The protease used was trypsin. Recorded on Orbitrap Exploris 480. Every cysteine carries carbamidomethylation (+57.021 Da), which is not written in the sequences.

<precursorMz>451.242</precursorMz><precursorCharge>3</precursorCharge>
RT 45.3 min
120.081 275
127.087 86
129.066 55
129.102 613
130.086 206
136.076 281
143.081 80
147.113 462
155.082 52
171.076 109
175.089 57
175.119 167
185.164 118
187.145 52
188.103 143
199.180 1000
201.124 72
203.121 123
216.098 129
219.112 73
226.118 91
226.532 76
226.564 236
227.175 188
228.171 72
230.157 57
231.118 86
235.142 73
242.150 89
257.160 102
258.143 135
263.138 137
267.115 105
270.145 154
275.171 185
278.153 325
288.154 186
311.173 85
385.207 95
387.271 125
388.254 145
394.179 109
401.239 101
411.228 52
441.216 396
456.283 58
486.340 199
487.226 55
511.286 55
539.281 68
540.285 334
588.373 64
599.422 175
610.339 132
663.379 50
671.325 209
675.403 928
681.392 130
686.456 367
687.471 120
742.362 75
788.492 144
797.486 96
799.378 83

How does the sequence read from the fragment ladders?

The precursor has m/z 451.242 and charge 3+, which gives a neutral mass of 1350.704 Da.

From a start of water plus a proton (19.018), the y ions read from the C-terminal end:
y1 147.113: +128.095 = K
y2 278.153: +131.040 = M
y3 441.216: +163.063 = Y
y4 540.285: +99.069 = V
y5 671.325: +131.040 = M
y6 742.362: +71.037 = A
y7 799.378: +57.016 = G
The gap from the last y ion to the whole peptide (MH+) is 552.33, which corresponds to residues left unassigned

For the b series, read from the N-terminus and start from a proton (1.007):
b2 228.171: +227.164 = possibly K + V
b4 456.283: +228.112 = possibly D + L/I, or E + V, or M + P
b? 681.392: +225.109 = possibly P + Q

Given the precursor mass, the b ion at 456.283 and the y ion at 799.378 break bonds that are 97.06 apart: P

Partial sequence: <gap 227.164><gap 228.112>PGAMVYMK.

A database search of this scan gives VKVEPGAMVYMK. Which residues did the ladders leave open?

- VK: calculated 227.163, observed 227.164
- VE: calculated 228.111, observed 228.112
Its calculated mass is 1350.704 Da, and the precursor gives 1350.704.

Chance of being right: 99%
Assignments: 129.102 = y1-H2O, 130.086 = y1-NH3, 136.076 = imm. Y, 147.113 = y1, 226.118 = int PGA, 228.171 = b2, 278.153 = y2, 394.179 = int MVY, 441.216 = y3, 456.283 = b4, 540.285 = y4, 663.379 = b7-H2O, 671.325 = y5, 681.392 = b7, 742.362 = y6, 799.378 = y7
Likely interfering peptide: LISSIIQK, 2+, precursor 451.29. Ions: 227.175 = b2, 275.171 = y2, 388.254 = y3, 401.239 = b4, 588.373 = y5, 675.403 = y6, 788.492 = y7